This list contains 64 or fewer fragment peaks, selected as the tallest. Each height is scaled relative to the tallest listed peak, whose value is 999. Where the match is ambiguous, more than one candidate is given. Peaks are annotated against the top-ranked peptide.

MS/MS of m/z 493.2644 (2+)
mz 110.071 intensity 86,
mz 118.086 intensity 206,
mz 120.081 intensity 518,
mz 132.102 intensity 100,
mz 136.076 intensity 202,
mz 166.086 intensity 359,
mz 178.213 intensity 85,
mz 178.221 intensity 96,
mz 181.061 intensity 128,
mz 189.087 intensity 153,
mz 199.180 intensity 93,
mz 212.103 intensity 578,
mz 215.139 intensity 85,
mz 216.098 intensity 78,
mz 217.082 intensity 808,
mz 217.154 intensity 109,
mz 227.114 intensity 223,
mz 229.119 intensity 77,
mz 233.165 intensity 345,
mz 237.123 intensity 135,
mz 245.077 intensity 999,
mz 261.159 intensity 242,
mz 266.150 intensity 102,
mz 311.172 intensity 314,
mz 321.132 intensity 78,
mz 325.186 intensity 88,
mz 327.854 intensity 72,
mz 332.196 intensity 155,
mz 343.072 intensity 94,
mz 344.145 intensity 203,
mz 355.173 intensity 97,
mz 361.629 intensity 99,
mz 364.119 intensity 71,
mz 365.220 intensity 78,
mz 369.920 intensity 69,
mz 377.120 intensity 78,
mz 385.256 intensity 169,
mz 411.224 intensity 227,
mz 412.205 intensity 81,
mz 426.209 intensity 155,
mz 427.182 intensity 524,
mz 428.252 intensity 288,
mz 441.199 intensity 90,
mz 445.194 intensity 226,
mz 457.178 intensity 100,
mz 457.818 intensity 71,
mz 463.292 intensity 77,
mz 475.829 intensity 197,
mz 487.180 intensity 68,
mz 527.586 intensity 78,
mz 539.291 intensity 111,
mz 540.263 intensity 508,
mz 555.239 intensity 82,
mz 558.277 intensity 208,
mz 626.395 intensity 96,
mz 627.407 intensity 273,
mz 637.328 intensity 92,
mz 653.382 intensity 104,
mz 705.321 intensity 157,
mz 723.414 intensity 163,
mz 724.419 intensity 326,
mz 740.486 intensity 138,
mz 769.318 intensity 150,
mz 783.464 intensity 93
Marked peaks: y(1) +V = 118.086; y(2) +V = 217.154; y(4) +PN = 428.252; b(2) +DE = 245.077; b(3) +V = 344.145; b(4) +T = 445.194; b(5) +L = 558.277; y(4)-NH3 = 411.224; y(7)-NH3 = 724.419; b(4)-H2O = 427.182; b(5)-H2O = 540.263; a(2) = 217.082; internal-PNV = 311.172; internal-LPN = 325.186
Sequence: DEVTLPNVV
Confidence in the match: confident
Formula: C43H72N10O16
Precursor error: +1.5 ppm
Explained intensity: 41%
Backbone bonds with an ion: 6 of 8
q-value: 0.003
Organism: Homo sapiens
Neutral mass: 984.514 Da

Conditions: Taxonomy: Homo sapiens. Measurement was carried out with no protease digestion. MS2 spectra: HCD, acquired on Orbitrap Fusion Lumos.